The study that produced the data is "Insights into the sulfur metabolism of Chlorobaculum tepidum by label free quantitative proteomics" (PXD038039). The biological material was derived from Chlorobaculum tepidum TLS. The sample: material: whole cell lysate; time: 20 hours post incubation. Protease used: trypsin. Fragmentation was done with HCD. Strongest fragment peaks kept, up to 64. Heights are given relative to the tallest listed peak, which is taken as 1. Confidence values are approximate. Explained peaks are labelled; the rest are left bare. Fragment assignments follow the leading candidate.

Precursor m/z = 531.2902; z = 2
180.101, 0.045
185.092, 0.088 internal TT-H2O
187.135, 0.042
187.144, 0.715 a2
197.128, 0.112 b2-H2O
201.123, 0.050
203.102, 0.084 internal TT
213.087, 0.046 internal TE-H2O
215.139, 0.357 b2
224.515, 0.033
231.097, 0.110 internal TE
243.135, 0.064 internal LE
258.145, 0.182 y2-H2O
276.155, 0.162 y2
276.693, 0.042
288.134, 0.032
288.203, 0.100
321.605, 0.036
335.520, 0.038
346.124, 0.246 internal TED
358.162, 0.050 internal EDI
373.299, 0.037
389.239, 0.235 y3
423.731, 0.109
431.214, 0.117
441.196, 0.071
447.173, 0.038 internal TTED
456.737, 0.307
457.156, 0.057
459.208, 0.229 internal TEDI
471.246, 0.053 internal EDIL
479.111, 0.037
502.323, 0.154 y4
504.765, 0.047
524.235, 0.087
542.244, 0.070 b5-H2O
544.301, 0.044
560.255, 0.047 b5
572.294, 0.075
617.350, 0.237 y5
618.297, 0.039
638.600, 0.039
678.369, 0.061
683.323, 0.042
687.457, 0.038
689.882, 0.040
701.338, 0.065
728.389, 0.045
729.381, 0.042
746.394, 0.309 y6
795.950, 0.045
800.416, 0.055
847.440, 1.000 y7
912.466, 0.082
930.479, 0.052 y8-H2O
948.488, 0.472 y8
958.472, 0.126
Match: LTTEDILEK
Confidence: confident, 99%
Error: +0.6 ppm; Intensity explained: 71%; Bonds covered: 7 of 8; Source protein: Transketolase, C-terminal subunit (CT0804, Q8KE86); Protein positions: 310-318; Taxon: Chlorobaculum tepidum; Residues the ladder does not order: E8-K9